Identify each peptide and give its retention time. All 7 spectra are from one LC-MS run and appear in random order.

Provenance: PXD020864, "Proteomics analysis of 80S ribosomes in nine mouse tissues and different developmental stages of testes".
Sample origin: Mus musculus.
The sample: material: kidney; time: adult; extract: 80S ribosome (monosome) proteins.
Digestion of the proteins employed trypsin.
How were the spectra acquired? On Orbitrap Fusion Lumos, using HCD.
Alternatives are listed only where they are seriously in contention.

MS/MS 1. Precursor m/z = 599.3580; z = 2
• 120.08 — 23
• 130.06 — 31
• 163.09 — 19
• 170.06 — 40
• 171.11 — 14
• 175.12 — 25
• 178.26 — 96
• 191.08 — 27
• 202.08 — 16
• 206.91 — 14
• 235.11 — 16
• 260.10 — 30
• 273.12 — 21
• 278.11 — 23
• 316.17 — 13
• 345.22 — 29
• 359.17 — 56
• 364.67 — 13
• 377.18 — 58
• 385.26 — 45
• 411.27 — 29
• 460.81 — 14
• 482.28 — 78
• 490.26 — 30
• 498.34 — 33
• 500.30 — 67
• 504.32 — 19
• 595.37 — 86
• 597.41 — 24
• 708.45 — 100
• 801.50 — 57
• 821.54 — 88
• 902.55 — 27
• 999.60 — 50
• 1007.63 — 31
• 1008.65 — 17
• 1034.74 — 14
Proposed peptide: [Carbamyl]-FSVLLLHGIR [0.85]
Assigned peaks:
175.12: y1
345.22: y3
482.28: y4
595.37: y5
708.45: y6
821.54: y7
411.27: y7^2
460.81: y8^2
1007.63: y9
504.32: y9^2
191.08: b1
278.11: b2
377.18: b3
490.26: b4
260.10: b2-H2O
359.17: b3-H2O
163.09: a1
171.11: internal-GI
120.08: F immonium
Elution time: 83.0 minutes

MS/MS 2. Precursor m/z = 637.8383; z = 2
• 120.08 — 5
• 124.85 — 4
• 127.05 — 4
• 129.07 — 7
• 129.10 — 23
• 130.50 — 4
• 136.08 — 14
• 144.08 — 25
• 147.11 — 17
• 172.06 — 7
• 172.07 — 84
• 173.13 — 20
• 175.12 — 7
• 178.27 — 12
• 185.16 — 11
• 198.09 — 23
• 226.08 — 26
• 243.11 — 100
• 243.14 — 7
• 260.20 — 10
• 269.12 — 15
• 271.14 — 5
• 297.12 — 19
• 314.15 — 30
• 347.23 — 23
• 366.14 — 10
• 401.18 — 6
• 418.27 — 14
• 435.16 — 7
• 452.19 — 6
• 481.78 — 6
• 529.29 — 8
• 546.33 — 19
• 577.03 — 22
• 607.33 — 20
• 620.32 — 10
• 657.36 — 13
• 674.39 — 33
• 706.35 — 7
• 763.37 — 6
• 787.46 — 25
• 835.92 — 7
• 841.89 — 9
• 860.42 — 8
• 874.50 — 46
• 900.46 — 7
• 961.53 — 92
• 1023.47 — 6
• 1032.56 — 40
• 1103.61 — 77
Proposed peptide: [Carbamyl]-QAASSLQQASLK [0.85]
Assigned peaks:
147.11: y1
260.20: y2
347.23: y3
418.27: y4
546.33: y5
674.39: y6
787.46: y7
874.50: y8
961.53: y9
1032.56: y10
1103.61: y11
172.07: b1
243.11: b2
314.15: b3
401.18: b4
129.10: y1-H2O
529.29: y5-NH3
657.36: y6-NH3
226.08: b2-NH3
297.12: b3-NH3
144.08: a1
Elution time: 45.1 minutes

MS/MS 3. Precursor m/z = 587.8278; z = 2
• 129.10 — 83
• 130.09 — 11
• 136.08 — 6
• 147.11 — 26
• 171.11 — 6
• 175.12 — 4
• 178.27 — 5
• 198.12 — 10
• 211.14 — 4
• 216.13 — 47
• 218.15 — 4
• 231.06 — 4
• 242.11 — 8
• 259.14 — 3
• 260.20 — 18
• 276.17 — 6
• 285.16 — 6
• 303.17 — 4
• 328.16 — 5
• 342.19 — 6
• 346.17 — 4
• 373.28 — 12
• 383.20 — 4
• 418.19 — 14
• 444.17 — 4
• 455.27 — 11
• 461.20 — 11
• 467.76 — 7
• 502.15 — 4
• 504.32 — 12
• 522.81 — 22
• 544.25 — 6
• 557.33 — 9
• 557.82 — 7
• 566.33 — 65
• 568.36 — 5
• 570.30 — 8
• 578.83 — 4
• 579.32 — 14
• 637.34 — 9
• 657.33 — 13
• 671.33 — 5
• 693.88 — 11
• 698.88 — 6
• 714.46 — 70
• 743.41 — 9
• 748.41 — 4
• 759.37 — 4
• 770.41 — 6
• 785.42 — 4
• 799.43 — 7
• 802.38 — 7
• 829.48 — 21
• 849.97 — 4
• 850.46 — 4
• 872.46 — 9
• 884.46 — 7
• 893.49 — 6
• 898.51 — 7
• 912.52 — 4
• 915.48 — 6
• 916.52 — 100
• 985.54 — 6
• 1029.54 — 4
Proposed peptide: [Carbamyl]-SKSDPIMLLK [0.85]
Assigned peaks:
147.11: y1
260.20: y2
373.28: y3
504.32: y4
714.46: y6
829.48: y7
916.52: y8
522.81: y9^2
259.14: b2
346.17: b3
461.20: b4
671.33: b6
802.38: b7
129.10: y1-H2O
130.09: y1-NH3
898.51: y8-H2O
242.11: b2-NH3
328.16: b3-H2O
444.17: b4-NH3
578.83: p-H2O^2
579.32: p-NH3^2
198.12: internal-KS-H2O
211.14: internal-PI
216.13: internal-KS
342.19: internal-PIM
455.27: internal-PIML
Elution time: 56.8 minutes

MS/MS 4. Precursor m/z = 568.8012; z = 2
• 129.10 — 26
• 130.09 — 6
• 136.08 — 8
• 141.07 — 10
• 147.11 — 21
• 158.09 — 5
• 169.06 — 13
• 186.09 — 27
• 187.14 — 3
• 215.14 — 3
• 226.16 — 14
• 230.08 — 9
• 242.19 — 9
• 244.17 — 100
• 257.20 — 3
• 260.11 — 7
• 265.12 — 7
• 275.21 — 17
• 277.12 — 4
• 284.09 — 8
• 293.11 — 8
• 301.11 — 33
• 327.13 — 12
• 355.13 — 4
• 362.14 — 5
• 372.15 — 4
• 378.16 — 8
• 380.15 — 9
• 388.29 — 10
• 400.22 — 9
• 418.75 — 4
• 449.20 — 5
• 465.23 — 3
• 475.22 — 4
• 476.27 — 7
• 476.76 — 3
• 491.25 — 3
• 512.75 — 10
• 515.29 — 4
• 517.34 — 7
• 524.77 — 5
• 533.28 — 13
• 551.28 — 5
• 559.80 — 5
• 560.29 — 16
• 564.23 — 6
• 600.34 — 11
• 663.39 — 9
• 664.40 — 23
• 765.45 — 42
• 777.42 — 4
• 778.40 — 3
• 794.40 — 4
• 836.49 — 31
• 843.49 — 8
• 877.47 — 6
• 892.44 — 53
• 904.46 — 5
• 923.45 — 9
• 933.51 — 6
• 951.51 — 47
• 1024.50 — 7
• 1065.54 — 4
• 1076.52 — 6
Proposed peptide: ANDATFEIKK [0.99]
Assigned peaks:
147.11: y1
275.21: y2
388.29: y3
517.34: y4
664.40: y5
765.45: y6
836.49: y7
418.75: y7^2
951.51: y8
533.28: y9^2
186.09: b2
301.11: b3
372.15: b4
129.10: y1-H2O
130.09: y1-NH3
257.20: y2-H2O
933.51: y8-H2O
524.77: y9-NH3^2
169.06: b2-NH3
284.09: b3-NH3
355.13: b4-NH3
158.09: a2
559.80: p-H2O^2
560.29: p-NH3^2
230.08: internal-ND
242.19: internal-IK
277.12: internal-FE
378.16: internal-TFE
449.20: internal-ATFE
491.25: internal-TFEI
Elution time: 19.0 minutes

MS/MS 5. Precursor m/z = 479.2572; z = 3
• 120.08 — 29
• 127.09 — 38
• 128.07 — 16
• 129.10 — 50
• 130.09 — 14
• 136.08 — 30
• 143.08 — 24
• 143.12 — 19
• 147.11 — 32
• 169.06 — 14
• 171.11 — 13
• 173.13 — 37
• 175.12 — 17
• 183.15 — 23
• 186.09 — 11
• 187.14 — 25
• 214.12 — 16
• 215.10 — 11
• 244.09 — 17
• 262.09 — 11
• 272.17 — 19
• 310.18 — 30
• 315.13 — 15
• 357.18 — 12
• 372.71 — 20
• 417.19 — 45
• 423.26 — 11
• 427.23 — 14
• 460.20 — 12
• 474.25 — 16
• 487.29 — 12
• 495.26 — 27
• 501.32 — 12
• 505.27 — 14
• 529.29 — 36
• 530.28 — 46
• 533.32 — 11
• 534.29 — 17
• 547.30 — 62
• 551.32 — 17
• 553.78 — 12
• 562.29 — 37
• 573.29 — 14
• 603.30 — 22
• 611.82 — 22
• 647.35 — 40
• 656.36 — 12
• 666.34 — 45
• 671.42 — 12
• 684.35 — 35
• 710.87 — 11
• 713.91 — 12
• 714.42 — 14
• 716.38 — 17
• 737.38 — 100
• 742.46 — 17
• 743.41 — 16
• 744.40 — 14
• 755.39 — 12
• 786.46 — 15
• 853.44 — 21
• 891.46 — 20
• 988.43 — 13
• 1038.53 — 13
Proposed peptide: [Carbamyl]-VAVNGVHLHYQR [0.85]
Assigned peaks:
175.12: y1
603.30: y4
716.38: y5
853.44: y6
505.27: y8^2
562.29: y9^2
611.82: y10^2
647.35: y11^2
143.08: b1
214.12: b2
427.23: b4
553.78: y9-NH3^2
136.08: Y immonium
Elution time: 42.0 minutes

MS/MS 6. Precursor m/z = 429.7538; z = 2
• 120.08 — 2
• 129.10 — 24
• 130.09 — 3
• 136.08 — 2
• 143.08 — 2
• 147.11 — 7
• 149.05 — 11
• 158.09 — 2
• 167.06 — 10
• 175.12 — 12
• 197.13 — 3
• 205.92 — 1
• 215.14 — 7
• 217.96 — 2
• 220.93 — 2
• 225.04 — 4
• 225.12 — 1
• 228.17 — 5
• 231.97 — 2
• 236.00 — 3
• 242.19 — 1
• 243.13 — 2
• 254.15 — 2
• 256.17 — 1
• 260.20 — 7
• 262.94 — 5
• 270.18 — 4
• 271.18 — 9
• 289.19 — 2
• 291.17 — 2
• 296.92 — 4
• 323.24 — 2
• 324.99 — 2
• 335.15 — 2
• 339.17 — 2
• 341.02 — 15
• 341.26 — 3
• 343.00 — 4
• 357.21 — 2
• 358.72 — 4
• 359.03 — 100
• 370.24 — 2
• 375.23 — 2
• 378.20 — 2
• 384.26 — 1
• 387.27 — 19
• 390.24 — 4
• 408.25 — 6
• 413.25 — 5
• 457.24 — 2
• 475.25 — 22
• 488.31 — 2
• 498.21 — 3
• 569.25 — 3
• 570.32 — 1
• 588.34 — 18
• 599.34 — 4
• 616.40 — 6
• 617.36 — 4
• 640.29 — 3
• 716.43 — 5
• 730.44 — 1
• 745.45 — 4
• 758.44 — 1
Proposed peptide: [Carbamyl]-VKLPSGSK [0.85]
Assigned peaks:
147.11: y1
291.17: y3
378.20: y4
475.25: y5
588.34: y6
716.43: y7
358.72: y7^2
143.08: b1
271.18: b2
384.26: b3
129.10: y1-H2O
130.09: y1-NH3
457.24: y5-H2O
570.32: y6-H2O
254.15: b2-NH3
Elution time: 24.2 minutes

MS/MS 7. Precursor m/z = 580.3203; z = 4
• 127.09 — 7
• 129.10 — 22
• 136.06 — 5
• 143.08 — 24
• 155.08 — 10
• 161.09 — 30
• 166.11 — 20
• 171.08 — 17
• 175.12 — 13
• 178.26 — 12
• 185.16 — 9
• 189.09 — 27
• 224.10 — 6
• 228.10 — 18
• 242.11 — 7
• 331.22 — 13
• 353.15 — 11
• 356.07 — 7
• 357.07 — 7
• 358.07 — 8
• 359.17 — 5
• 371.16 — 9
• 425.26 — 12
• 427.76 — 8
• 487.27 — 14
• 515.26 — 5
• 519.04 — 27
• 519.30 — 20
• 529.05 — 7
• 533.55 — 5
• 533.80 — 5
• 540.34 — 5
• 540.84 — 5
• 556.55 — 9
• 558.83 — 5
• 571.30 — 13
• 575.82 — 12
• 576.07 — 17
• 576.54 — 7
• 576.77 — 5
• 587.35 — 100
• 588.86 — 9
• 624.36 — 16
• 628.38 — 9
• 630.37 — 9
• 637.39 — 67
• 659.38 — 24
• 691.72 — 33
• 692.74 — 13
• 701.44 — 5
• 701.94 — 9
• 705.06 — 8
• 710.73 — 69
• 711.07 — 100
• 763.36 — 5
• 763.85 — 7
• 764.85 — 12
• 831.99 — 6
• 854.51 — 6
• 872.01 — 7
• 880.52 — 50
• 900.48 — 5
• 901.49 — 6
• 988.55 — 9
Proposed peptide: STGPSEPGGFKPPPKPVIVDRR [0.99]
Assigned peaks:
175.12: y1
331.22: y2
166.11: y2^2
854.51: y7
427.76: y7^2
540.34: y9^2
588.86: y10^2
637.39: y11^2
425.26: y11^3
701.44: y12^2
831.99: y15^2
880.52: y16^2
587.35: y16^3
630.37: y17^3
988.55: y18^2
659.38: y18^3
691.72: y19^3
519.04: y19^4
710.73: y20^3
189.09: b2
628.38: y11-H2O^2
872.01: y16-NH3^2
171.08: b2-H2O
228.10: b3-H2O
161.09: a2
575.82: p-H2O^4
576.07: p-NH3^4
127.09: internal-GP-CO
155.08: internal-GP
224.10: internal-GPS-H2O
242.11: internal-GPS
371.16: internal-GPSE
487.27: internal-PGGFK
519.30: y19^4 M+1
540.84: y9^2 M+1
701.94: y12^2 M+1
711.07: y20^3 M+1
Elution time: 32.4 minutes